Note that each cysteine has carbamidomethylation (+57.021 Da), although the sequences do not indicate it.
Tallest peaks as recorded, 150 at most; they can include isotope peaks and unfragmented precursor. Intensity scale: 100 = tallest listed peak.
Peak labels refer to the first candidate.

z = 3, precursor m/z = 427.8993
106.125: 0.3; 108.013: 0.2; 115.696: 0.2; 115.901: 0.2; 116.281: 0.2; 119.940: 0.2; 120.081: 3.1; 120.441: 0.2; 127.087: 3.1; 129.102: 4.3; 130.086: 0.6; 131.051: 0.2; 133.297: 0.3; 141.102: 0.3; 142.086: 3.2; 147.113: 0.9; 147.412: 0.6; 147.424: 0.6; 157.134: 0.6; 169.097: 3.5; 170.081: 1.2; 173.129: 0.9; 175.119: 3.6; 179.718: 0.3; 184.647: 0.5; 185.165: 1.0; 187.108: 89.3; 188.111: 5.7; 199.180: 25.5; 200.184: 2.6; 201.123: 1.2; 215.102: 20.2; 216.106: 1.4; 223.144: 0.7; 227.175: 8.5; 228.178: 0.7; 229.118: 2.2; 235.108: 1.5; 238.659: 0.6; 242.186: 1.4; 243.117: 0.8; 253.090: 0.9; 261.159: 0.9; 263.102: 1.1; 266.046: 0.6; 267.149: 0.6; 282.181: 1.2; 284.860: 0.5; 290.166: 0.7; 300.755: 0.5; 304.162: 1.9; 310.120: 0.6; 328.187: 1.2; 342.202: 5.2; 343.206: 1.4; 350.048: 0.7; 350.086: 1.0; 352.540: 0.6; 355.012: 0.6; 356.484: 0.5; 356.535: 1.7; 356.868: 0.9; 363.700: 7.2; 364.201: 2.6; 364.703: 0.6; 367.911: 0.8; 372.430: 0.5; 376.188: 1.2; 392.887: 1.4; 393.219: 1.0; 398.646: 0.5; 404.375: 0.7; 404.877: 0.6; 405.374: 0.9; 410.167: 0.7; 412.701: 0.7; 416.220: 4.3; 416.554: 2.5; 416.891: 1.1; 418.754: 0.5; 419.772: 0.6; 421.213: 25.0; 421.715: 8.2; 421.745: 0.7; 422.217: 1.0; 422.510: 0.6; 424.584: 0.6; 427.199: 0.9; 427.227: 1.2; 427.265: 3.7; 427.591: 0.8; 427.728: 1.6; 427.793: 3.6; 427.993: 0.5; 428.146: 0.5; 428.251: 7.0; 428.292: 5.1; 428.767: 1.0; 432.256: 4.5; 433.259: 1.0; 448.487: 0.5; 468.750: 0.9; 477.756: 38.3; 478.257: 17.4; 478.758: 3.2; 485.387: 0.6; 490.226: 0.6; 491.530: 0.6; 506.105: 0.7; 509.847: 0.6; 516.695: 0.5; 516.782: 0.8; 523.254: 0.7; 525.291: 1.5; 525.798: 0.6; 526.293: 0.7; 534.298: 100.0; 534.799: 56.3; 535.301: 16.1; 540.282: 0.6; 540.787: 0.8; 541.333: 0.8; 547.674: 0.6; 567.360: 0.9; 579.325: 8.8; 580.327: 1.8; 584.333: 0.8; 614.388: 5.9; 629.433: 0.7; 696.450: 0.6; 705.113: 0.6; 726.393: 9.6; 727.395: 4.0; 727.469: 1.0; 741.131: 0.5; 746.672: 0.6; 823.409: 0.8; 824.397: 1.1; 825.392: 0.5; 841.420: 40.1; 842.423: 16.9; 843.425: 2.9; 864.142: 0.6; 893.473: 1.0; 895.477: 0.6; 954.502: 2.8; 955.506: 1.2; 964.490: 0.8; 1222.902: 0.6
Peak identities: y1 (175.119), y2 (304.162), y3 (432.256), y4 (579.325), y4(2+) (290.166), y5 (726.393), y5(2+) (363.700), y6 (841.420), y6(2+) (421.213), y7 (954.502), y7(2+) (477.756), y8(2+) (534.298), y8(3+) (356.535), b2 (215.102), b3 (328.187), y6-18 (823.409), y6-17 (824.397), y6-17(2+) (412.701), y7-18(2+) (468.750), y8-18(2+) (525.291), a2 (187.108), internal LI-28 (199.180), internal ID-28 (201.123), internal LI (227.175), internal ID (229.118), internal DF-28 (235.108), internal DF (263.102), internal LID (342.202), internal IDF (376.188), internal IDFF (523.254), immonium F (120.081), a2 M+1 (188.111), internal LI-28 M+1 (200.184), b2 M+1 (216.106), internal LI M+1 (228.178), internal LID M+1 (343.206), y8(3+) M+1 (356.868), y5(2+) M+1 (364.201), y5(2+) M+2 (364.703), y6(2+) M+1 (421.715), y6(2+) M+2 (422.217), y3 M+1 (433.259), y7(2+) M+1 (478.257), y7(2+) M+2 (478.758), y8(2+) M+1 (534.799), y8(2+) M+2 (535.301), y4 M+1 (580.327), y5 M+1 (727.395), y6 M+1 (842.423), y6 M+2 (843.425), y7 M+1 (955.506)
What it could be:
  DVLIDFFKER 99%
Chemical formula: C60H92N14O17
Calculated monoisotopic mass: 1280.6765 Da
Error: -0.3 ppm
Bonds covered: 8 of 9
Residues whose order the peaks leave open: D1-V2

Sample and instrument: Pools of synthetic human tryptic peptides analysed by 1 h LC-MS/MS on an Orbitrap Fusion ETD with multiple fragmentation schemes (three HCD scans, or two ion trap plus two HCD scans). Experimental condition: run type: standard. The experiment used HCD for fragmentation. Sample: chemically synthesised peptides.